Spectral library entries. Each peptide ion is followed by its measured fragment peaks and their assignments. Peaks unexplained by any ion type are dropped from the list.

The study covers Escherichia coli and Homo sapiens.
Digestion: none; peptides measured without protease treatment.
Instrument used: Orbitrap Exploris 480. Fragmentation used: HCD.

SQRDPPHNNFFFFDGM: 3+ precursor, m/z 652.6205
110.071 33 imm(H)
120.081 100 imm(F)
150.058 37 y1+
207.080 22 y2+
216.098 5 b2+
466.720 6 b8++
487.227 44 b4+
523.740 17 b9++
597.276 32 b10++
662.299 6 b11-NH3++
670.812 34 b11++
818.388 12 b7+
875.400 5 b14++
Assignment confidence: very high, 99%